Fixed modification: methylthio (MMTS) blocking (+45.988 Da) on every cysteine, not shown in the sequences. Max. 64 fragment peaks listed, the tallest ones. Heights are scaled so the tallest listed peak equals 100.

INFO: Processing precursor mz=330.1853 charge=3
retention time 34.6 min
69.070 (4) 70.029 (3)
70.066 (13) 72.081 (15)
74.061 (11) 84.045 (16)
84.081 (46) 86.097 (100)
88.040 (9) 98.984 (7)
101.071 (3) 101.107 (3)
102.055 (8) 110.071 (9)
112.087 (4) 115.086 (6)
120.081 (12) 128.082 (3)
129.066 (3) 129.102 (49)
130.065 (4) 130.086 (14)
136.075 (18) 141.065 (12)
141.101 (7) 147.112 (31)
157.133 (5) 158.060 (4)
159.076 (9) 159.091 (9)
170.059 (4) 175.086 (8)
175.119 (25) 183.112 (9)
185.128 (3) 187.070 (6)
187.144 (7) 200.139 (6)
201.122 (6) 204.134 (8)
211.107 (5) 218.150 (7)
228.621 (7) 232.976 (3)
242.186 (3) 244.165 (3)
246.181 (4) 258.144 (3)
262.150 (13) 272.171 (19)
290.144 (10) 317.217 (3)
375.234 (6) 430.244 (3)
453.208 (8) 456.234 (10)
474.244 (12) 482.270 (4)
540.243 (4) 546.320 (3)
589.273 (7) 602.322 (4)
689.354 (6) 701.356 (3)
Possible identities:
#1 KLQEDLSR (70%)
Precursor neutral mass: 987.534 Da
Assignments: 84.045 -> immonium E-H2O | 84.081 -> immonium K-NH3 | 86.097 -> immonium L/I | 88.040 -> immonium D | 101.071 -> immonium Q | 101.107 -> a1 | 102.055 -> immonium E | 112.087 -> immonium R-NH3 | 175.119 -> y1 | 242.186 -> b2 | 262.150 -> y2 | 375.234 -> y3 | 482.270 -> b4-NH3

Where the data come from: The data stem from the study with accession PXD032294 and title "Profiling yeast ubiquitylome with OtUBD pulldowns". Taxon: Saccharomyces cerevisiae. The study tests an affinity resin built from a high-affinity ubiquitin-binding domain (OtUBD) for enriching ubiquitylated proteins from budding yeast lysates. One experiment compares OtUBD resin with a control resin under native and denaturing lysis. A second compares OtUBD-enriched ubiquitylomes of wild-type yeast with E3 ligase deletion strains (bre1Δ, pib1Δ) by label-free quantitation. Sample conditions: material: whole cell lysate, affinity pulldown eluate; medium: YPD; time: mid-exponential phase. enzyme=trypsin. Recorded on Q Exactive.